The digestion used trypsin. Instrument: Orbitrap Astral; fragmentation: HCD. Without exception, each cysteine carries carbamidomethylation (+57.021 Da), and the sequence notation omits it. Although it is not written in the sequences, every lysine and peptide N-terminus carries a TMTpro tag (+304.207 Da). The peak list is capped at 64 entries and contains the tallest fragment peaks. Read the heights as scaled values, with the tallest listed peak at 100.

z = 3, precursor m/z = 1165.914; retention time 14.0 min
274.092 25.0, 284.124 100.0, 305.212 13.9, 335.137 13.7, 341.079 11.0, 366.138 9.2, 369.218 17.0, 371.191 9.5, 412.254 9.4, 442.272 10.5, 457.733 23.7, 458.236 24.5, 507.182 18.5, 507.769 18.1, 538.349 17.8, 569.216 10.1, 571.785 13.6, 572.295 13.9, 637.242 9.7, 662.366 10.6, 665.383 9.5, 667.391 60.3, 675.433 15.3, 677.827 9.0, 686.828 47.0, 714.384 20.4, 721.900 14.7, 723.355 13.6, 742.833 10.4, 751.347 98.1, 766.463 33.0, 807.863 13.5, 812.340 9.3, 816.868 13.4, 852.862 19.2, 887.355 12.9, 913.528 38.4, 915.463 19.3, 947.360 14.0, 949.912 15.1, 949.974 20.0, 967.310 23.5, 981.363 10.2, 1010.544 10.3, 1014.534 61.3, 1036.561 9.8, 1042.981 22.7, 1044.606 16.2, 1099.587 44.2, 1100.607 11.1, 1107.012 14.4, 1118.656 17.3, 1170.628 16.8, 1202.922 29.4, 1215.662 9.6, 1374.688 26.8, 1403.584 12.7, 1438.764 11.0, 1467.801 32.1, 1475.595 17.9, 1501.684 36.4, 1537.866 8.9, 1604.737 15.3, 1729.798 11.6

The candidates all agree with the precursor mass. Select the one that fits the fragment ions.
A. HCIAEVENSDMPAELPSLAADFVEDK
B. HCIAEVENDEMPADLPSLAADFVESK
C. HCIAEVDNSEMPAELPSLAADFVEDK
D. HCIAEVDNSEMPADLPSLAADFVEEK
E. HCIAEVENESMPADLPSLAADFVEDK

Choice B (HCIAEVENDEMPADLPSLAADFVESK). For the b and y ions, the match counts are 6 for A, 19 for B, 5 for C, 5 for D and 7 for E.

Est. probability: 0.99
Identified fragments:
- y2, 538.349
- y3, 667.391
- y4, 766.463
- y5, 913.528
- y7, 1099.587
- y8, 1170.628
- y11, 1467.801
- b1, 442.272
- b5, 915.463
- b5^2+, 458.236
- b6, 1014.534
- b6^2+, 507.769
- b7^2+, 572.295
- b9^2+, 686.828
- b10, 1501.684
- b10^2+, 751.347
- b11^2+, 816.868
- b12, 1729.798
- b17^2+, 1107.012
- y6-H2O, 1010.544
- b9-H2O^2+, 677.827
- b10-NH3^2+, 742.833
- b11-H2O^2+, 807.863
- b14-NH3^2+, 949.912
- internal PAD, 284.124
- internal LAAD, 371.191
- cleaved tag, 305.212